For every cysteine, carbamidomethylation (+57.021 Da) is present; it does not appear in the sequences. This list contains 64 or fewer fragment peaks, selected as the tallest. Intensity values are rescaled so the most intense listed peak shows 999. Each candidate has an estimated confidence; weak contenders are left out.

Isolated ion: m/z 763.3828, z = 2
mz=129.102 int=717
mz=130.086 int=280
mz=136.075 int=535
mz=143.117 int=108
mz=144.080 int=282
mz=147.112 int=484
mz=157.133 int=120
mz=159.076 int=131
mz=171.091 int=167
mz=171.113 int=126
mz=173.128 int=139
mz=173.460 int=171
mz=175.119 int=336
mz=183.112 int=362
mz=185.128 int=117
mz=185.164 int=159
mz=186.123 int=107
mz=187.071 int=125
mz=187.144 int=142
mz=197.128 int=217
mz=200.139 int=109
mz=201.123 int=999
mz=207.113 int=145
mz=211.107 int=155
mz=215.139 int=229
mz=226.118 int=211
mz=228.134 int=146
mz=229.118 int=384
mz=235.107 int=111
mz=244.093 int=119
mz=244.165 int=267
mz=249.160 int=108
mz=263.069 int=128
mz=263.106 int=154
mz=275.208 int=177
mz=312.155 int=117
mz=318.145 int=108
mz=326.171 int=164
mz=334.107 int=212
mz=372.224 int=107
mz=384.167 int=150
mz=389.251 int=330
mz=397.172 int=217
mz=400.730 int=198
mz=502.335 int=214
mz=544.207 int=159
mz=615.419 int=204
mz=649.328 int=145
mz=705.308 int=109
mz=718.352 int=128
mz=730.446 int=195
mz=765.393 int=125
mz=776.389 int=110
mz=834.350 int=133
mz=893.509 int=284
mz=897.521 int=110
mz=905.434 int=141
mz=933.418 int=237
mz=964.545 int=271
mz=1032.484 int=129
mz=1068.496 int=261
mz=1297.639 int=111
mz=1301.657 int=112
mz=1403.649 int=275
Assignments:
147.112 → y(1) +K
275.208 → y(2) +K
389.251 → y(3) +N
502.335 → y(4) +I
615.419 → y(5) +I
730.446 → y(6) +D
893.509 → y(7) +Y
964.545 → y(8) +A
1297.639 → y(11) +ADM[+15.9949]
649.328 → y(11) 2+
229.118 → b(2) +EV
129.102 → y(1)-H2O
130.086 → y(1)-NH3
372.224 → y(3)-NH3
211.107 → b(2)-H2O
397.172 → b(4)-H2O
544.207 → b(5)-H2O
201.123 → a(2)
334.107 → int ADM[+15.9949]
136.075 → imm. Y
Peptide matches:
* EVADM[+15.9949]AYDIINKK: 99%
Modified residues: oxidation on M5; Chemical formula: C66H108N16O23S; Calculated mass: 1524.7494 Da; Mass error: +1.1 ppm; Stretches of unproven order: E1-V2, A3-M5

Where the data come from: Proteins were cut into peptides with trypsin. The instrument in this experiment was Orbitrap Fusion; ions were fragmented by HCD.